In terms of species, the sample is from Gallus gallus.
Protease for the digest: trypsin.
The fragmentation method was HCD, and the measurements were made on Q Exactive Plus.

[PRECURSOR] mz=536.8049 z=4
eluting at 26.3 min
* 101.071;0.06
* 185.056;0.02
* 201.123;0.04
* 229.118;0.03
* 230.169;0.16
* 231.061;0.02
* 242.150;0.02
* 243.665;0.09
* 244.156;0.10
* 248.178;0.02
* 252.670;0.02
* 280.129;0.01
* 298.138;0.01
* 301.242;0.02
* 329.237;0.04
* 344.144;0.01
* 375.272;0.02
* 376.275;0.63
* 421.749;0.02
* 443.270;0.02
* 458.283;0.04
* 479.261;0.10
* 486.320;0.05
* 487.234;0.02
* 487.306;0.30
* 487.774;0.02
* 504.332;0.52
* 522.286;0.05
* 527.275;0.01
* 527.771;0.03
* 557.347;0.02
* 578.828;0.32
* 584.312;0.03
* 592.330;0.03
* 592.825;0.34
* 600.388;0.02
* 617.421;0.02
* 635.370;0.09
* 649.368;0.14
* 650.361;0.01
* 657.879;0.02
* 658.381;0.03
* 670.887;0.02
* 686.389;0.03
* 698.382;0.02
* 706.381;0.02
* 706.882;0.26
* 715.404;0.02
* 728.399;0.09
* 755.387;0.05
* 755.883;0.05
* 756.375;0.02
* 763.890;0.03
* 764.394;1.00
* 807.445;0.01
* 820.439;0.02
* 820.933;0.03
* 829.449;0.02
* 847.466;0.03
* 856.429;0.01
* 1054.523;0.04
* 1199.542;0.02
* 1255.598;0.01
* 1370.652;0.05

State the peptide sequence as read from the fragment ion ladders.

For the precursor at m/z 536.8049 in charge state 4+, the neutral mass is 2143.190 Da.

y ladder, read from the C-terminal end, beginning with water plus a proton (19.018):
y1 376.275: +357.257 = K(+229.16)
y2 504.332: +128.057 = Q
y3 617.421: +113.089 = L/I
y5 847.466: +230.045 = maybe D + D
From the final y ion to the full peptide (MH+): 1296.73 = an unread stretch

From the N-terminus, the b series, with one proton (1.007) as its origin:
b1 329.237: +328.230 = V with the terminal +229.16
b2 458.283: +129.046 = E
b3 557.347: +99.064 = V
b4 686.389: +129.042 = E

Given the precursor mass, the b ion at 686.389 and the y ion at 847.466 break bonds that are 611.35 apart: an unread stretch

These singly charged ions give only part of the sequence: (tmt)-VEVE[611.35 Da][230.045 Da]LQK(tmt). Read L as L or I.

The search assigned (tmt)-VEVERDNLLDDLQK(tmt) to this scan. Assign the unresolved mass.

Gap 611.35 -> RDNLL (611.339)
Gap 230.045 -> DD (230.054)
Peptide mass: 2143.189 Da (calculated).

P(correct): 99%
Peaks accounted for:
m/z 101.071: Q immonium
m/z 201.123: internal EV-CO
m/z 229.118: internal EV
m/z 230.169: whole tag
m/z 231.061: internal DD
m/z 242.150: internal LQ
m/z 244.156: y(2)-NH3++
m/z 252.670: y(2)++
m/z 301.242: a(1)
m/z 329.237: b(1)
m/z 344.144: internal LDD
m/z 376.275: y(1)
m/z 421.749: b(5)++
m/z 458.283: b(2)
m/z 479.261: b(6)++
m/z 486.320: y(2)-H2O
m/z 487.306: y(2)-NH3
m/z 504.332: y(2)
m/z 527.275: b(7)-H2O++
m/z 527.771: b(7)-NH3++
m/z 557.347: b(3)
m/z 584.312: b(8)-NH3++
m/z 592.825: b(8)++
m/z 600.388: y(3)-NH3
m/z 617.421: y(3)
m/z 649.368: b(9)++
m/z 686.389: b(4)
m/z 706.882: b(10)++
m/z 715.404: p+++
m/z 755.387: b(11)-H2O++
m/z 755.883: b(11)-NH3++
m/z 764.394: b(11)++
m/z 820.933: b(12)++
m/z 847.466: y(5)
m/z 1054.523: b(7)-NH3